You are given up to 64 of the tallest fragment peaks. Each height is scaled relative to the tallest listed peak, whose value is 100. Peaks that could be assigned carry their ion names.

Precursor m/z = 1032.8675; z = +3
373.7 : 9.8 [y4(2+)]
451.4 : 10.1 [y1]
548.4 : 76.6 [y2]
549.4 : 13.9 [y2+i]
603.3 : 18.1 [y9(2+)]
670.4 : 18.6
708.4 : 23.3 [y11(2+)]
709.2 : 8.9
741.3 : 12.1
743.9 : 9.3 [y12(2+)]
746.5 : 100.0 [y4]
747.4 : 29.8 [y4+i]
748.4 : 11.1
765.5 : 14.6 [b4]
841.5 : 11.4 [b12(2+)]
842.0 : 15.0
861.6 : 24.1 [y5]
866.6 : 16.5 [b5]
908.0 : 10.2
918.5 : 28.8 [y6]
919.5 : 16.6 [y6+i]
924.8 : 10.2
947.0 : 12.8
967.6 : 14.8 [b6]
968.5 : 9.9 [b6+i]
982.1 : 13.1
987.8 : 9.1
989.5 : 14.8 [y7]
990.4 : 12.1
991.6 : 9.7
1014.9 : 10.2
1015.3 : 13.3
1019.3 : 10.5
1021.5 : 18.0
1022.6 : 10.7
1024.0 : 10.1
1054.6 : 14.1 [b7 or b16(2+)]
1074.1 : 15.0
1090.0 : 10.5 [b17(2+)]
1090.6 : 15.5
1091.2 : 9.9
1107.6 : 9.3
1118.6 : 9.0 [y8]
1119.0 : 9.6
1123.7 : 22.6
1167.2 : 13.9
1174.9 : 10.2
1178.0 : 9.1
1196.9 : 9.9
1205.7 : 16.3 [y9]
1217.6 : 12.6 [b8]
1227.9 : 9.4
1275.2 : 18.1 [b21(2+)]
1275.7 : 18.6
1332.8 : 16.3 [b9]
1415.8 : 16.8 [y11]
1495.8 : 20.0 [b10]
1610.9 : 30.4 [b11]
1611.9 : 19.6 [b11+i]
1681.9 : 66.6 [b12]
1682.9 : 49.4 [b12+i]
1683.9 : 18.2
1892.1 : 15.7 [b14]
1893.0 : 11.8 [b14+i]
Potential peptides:
1. (+304.21)-FLSITTSYDYDAPISEAGDPTPK(+304.21) (very high)
Mods: a TMTpro tag on the N-terminus and a TMTpro tag on K23; Formula: C128[13C]14H216N26[15N]4O46; Error: -0.9 ppm; Intensity explained: 67%; Backbone bonds with an ion: 16 of 22; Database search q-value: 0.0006; Species: Macaca mulatta; Neutral mass: 3095.581 Da; Order not shown by the fragments: F1-I4, S7-Y8, P13-I14, P20-T21

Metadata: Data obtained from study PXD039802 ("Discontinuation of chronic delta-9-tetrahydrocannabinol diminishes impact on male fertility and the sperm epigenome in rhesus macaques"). Organism of origin: Macaca mulatta. Adult male rhesus macaques consumed daily THC edibles with stepwise dose increases, then stopped THC; each animal served as its own control. Seminal fluid was sampled before THC, at moderate and heavy THC doses, and after discontinuation, and compared by TMT quantitative proteomics. The sample: run type: fraction series; material: seminal fluid; mixed conditions: pre-THC, moderate THC, heavy THC and post-discontinuation samples plus pooled reference. Digestion of the proteins employed trypsin. Data acquired on Orbitrap Fusion. Expect fragment mass errors of up to 0.5 m/z.